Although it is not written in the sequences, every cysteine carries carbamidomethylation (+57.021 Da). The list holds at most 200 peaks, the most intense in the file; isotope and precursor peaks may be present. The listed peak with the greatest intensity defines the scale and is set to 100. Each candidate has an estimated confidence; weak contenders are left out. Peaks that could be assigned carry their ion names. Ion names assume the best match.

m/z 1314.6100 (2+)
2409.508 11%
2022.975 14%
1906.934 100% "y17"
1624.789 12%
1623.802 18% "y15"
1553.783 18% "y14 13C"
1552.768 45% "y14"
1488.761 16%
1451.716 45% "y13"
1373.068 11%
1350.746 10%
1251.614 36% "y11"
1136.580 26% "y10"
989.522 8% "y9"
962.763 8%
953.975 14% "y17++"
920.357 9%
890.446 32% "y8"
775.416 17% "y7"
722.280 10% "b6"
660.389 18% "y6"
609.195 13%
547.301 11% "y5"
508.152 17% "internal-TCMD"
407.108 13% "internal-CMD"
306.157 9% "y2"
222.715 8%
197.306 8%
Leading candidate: ITTCMDPWATSIDFVDDLGAIMR
Probability correct: 0.99
Competing matches: none in contention
Mods: only the fixed ones
Formula: C114H178N28O37S3
Calculated mass: 2627.2070 Da
Precursor error: -0.6 ppm
Share of listed intensity explained: 79%
Cleavages seen: 12 of 22
Organism: Nematostella vectensis
Specificity: one end was not made by the enzyme
Order not shown by the fragments: I1-D6, P7-W8, S11-I12, G19-I21, M22-R23

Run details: The analysed material came from Nematostella vectensis. Cleaved with trypsin. Instrument: Q Exactive. Fragment peaks have been charge-reduced to 1+ wherever their charge could be determined.